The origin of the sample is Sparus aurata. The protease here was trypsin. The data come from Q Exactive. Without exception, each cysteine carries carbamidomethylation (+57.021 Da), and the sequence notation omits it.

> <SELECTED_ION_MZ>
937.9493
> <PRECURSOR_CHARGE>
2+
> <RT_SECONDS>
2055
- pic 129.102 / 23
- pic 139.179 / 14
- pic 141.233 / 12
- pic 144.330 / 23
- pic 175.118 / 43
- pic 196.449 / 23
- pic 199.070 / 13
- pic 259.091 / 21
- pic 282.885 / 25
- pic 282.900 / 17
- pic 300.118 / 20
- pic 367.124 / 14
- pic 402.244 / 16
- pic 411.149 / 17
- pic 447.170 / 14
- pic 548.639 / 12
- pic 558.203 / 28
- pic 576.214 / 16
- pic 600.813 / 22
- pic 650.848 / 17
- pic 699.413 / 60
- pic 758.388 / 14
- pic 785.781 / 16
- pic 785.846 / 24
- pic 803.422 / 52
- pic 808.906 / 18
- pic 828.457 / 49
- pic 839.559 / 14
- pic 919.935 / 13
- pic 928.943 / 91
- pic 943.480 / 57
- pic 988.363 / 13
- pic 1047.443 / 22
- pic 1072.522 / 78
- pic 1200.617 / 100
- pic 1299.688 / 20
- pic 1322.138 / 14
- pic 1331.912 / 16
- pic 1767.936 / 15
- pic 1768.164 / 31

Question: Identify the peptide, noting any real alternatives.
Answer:
1. EETSEVKEDEPTVQVR, 99%

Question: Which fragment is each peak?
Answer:
* 175.118 = y1
* 259.091 = b2
* 402.244 = y3
* 447.170 = b4
* 558.203 = b5-H2O
* 576.214 = b5
* 600.813 = y10++
* 699.413 = y6
* 758.388 = y13++
* 808.906 = y14++
* 828.457 = y7
* 928.943 = parent-H2O++
* 943.480 = y8
* 1047.443 = b9
* 1072.522 = y9
* 1200.617 = y10
* 1299.688 = y11

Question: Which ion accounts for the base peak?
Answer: The ion observed at m/z 1200.617 is y10. It represents the last 10 residues (KEDEPTVQVR), charge 1+.

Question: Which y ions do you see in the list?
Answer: y1, y3, y6, y7, y8, y9, y10, y11, y13 and y14.